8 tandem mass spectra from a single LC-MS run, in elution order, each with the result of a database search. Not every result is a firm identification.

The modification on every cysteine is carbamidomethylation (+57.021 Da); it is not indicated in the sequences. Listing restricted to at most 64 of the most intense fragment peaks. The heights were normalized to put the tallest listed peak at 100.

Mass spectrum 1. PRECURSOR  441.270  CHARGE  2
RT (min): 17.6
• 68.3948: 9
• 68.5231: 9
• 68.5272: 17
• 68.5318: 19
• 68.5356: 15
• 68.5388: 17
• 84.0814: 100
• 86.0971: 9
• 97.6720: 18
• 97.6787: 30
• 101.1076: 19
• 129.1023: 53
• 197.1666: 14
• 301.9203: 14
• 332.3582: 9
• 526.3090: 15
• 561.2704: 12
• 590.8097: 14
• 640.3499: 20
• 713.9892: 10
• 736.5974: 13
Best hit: KLNHTLR
Confidence: 0.90
Annotation: {"526.31": "y4+", "640.35": "y5+ +N", "101.11": "a1+", "84.08": "imm K-NH3", "86.10": "imm L/I"}

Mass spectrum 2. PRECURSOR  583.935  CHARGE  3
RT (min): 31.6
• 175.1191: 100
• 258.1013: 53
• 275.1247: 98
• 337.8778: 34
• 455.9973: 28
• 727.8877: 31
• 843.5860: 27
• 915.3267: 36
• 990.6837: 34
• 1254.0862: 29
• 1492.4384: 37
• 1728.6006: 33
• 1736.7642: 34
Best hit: HHSPDRDSSQEIADR
Confidence: 0.60
Annotation: {"175.12": "y1+ +R", "275.12": "b2+ +HH"}

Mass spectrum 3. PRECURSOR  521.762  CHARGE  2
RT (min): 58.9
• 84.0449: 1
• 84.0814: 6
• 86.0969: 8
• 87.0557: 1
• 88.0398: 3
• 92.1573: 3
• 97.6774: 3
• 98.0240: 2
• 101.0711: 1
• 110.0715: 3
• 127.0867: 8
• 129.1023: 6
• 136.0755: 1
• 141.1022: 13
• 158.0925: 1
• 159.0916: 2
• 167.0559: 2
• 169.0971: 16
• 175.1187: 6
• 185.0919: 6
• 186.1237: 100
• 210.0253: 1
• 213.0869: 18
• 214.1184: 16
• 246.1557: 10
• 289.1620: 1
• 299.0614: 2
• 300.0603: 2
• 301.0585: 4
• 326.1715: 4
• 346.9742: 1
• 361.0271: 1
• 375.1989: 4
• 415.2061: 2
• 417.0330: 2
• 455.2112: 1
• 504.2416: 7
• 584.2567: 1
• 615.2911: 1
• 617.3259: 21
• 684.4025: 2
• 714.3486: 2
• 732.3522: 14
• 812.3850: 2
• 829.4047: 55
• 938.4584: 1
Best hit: NVPDIEEAR
Confidence: 0.99
Annotation: {"175.12": "y1+ +R", "246.16": "y2+ +A", "375.20": "y3+ +E", "504.24": "y4+ +E", "617.33": "y5+ +I", "732.35": "y6+ +D", "829.40": "y7+ +P", "415.21": "y7++", "214.12": "b2+ +NV", "158.09": "y1-NH3+", "714.35": "y6-H2O+", "812.39": "y7-NH3+", "87.06": "a1+", "186.12": "a2+", "185.09": "PD-CO internal", "213.09": "PD internal", "326.17": "PDI internal", "455.21": "PDIE internal", "584.26": "PDIEE internal", "84.04": "imm E-H2O", "86.10": "imm L/I", "88.04": "imm D"}

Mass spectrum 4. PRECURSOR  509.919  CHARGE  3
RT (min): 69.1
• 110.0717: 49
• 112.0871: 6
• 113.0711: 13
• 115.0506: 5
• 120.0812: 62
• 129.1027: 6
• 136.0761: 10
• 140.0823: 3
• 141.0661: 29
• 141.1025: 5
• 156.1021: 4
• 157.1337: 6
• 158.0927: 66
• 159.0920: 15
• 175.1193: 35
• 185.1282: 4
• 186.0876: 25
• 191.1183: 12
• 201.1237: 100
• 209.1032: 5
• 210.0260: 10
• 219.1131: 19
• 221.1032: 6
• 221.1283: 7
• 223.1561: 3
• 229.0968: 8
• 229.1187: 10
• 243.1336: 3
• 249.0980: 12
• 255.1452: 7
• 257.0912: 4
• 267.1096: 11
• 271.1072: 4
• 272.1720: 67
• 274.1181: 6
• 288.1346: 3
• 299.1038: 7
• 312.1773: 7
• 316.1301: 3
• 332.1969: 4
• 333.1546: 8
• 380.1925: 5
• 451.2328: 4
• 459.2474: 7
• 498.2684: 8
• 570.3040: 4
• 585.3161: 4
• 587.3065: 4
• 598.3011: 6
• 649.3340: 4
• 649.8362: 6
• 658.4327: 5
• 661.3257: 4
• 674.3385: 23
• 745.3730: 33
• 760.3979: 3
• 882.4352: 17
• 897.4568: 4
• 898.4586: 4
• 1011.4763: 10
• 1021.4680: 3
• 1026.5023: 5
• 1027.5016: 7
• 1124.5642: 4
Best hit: NAFALEHASQFHR
Confidence: 0.99
Annotation: {"175.12": "y1+ +R", "312.18": "y2+ +H", "459.25": "y3+ +F", "587.31": "y4+ +Q", "674.34": "y5+ +S", "745.37": "y6+ +A", "882.44": "y7+ +H", "1011.48": "y8+ +E", "1124.56": "y9+ +L", "598.30": "y10++ +A", "186.09": "b2+ +NA", "333.15": "b3+ +F", "316.13": "b3-NH3+", "158.09": "a2+", "157.13": "AL-CO internal", "185.13": "AL internal", "191.12": "AF-CO internal", "209.10": "HA internal", "219.11": "AF internal", "243.13": "LE internal", "249.10": "EH-H2O internal", "267.11": "EH internal", "332.20": "FAL internal", "380.19": "LEH internal", "451.23": "ALEH internal", "110.07": "imm H", "112.09": "imm R-NH3", "120.08": "imm F"}

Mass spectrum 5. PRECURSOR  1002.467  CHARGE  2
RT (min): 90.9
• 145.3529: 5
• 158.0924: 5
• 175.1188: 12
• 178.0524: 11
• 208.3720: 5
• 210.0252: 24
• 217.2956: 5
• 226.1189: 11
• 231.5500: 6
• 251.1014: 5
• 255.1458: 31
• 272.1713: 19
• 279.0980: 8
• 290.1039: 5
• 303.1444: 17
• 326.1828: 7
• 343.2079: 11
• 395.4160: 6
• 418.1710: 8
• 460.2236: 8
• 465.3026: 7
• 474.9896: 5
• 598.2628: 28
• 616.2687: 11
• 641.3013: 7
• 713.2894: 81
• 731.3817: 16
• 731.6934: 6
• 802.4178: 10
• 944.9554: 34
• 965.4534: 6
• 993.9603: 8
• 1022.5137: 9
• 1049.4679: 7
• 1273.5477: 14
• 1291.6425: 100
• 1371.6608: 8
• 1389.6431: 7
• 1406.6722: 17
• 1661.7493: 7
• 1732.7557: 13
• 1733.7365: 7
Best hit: DYYRDPATGYAPQYAPR
Confidence: 0.99
Annotation: {"175.12": "y1+ +R", "272.17": "y2+ +P", "343.21": "y3+ +A", "731.38": "y6+ +PQY", "802.42": "y7+ +A", "1022.51": "y9+ +GY", "1291.64": "y12+ +PAT", "1406.67": "y13+ +D", "944.96": "y16++ +YYR", "279.10": "b2+ +DY", "598.26": "b4+ +YR", "713.29": "b5+ +D", "1273.55": "b11+", "1732.76": "b15+", "158.09": "y1-NH3+", "255.15": "y2-NH3+", "326.18": "y3-NH3+", "1389.64": "y13-NH3+", "251.10": "a2+", "993.96": "prec-NH3++", "226.12": "PQ internal"}

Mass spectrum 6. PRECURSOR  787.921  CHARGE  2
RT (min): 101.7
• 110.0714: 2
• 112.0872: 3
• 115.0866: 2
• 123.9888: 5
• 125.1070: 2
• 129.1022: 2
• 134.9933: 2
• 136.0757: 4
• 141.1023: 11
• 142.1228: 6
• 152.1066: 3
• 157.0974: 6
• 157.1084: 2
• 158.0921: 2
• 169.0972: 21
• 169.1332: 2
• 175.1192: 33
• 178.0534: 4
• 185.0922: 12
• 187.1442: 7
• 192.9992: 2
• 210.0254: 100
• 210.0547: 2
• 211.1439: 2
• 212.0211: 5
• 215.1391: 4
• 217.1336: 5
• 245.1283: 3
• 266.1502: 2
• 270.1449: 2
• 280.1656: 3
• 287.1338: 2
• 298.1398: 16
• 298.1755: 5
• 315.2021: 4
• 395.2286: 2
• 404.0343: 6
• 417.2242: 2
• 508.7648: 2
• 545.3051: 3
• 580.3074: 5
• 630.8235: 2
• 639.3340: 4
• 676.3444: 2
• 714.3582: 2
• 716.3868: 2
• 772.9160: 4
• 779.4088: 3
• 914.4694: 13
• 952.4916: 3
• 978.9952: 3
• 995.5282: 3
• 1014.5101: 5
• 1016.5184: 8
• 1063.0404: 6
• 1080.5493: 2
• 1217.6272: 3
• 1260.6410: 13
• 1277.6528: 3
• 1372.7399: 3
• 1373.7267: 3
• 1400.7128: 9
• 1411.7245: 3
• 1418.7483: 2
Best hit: SPLPFPAREIYER
Confidence: 0.90
Annotation: {"175.12": "y1+ +R", "580.31": "y4+ +IYE", "1277.65": "y10+", "639.33": "y10++", "185.09": "b2+ +SP", "298.18": "b3+ +L", "395.23": "b4+ +P", "995.53": "b9+", "1400.71": "b12+ +IYE", "157.11": "y1-H2O+", "158.09": "y1-NH3+", "287.13": "y2-NH3+", "1016.52": "y8-NH3+", "508.76": "y8-NH3++", "1260.64": "y10-NH3+", "630.82": "y10-NH3++", "1372.74": "y11-H2O+", "1373.73": "y11-NH3+", "280.17": "b3-H2O+", "157.10": "a2+", "779.41": "prec-NH3++", "112.09": "imm R-NH3", "136.08": "imm Y"}

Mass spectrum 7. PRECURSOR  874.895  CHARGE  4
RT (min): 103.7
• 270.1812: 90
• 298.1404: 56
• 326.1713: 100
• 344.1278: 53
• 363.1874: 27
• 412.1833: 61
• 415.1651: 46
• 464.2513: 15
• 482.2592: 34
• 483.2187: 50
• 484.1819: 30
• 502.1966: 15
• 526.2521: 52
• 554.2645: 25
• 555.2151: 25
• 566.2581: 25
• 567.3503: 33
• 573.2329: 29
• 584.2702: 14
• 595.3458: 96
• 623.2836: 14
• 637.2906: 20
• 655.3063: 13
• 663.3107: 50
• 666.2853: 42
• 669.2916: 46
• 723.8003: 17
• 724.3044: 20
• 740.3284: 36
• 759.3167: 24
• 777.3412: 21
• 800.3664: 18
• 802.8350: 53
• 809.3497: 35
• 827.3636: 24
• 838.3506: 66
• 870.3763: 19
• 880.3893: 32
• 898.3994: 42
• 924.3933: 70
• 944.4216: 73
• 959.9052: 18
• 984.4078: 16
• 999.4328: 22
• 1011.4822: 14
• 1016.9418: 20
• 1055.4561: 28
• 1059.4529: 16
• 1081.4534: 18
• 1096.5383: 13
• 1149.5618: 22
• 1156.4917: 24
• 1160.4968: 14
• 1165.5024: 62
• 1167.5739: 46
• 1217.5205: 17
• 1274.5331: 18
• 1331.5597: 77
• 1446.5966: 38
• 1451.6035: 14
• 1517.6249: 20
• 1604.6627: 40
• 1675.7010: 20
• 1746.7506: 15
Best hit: GVLPDLPMDASAPAENATAASADGGGTDGSHHYESK
Confidence: 0.99
Annotation: {"363.19": "y3+ +ESK", "526.25": "y4+ +Y", "663.31": "y5+ +H", "800.37": "y6+ +H", "944.42": "y8+ +GS", "1059.45": "y9+ +D", "1160.50": "y10+ +T", "1217.52": "y11+ +G", "1274.53": "y12+ +G", "1331.56": "y13+ +G", "666.29": "y13++", "1446.60": "y14+ +D", "723.80": "y14++", "1517.62": "y15+ +A", "759.32": "y15++", "1604.66": "y16+ +S", "802.84": "y16++", "1675.70": "y17+ +A", "838.35": "y17++", "1746.75": "y18+ +A", "924.39": "y19++ +T", "959.91": "y20++ +A", "1016.94": "y21++ +N", "1081.45": "y22++ +E", "1165.50": "y24++ +PA", "777.34": "y24+++", "1451.60": "y30++", "270.18": "b3+ +GVL", "482.26": "b5+ +PD", "595.35": "b6+ +L", "1096.54": "b11+", "1167.57": "b12+ +A", "1156.49": "y24-H2O++", "464.25": "b5-H2O+", "1149.56": "b12-H2O+", "567.35": "a6+", "298.14": "PAE internal", "326.17": "LPD internal", "344.13": "PMD internal", "412.18": "PAEN internal", "415.17": "PMDA internal", "483.22": "PAENA internal", "502.20": "PMDAS internal", "554.26": "PDLPM internal", "573.23": "PMDASA internal", "584.27": "PAENAT internal", "669.29": "PDLPMD internal", "724.30": "y14++ M+1"}

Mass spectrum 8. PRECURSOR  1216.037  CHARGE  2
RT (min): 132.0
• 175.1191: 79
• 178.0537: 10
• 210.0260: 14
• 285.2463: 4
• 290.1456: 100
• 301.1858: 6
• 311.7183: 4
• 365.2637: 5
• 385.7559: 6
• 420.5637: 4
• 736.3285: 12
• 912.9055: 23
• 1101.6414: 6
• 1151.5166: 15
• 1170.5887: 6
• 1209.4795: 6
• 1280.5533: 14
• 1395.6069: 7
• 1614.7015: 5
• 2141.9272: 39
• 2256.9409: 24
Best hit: SAGLYDWSRDAALCESMLDDR
Confidence: 0.90
Annotation: {"175.12": "y1+ +R", "290.15": "y2+ +D", "736.33": "y6+", "1280.55": "y11+", "912.91": "y15++", "1151.52": "b10+", "2141.93": "b19+", "2256.94": "b20+ +D"}

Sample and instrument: The study covers Leishmania tarentolae and Trypanosoma cruzi cruzi. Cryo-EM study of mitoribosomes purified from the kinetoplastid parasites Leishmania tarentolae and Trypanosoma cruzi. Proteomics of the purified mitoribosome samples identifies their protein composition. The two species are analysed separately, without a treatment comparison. Digested with trypsin. MS instrument: Q Exactive | fragmentation: HCD.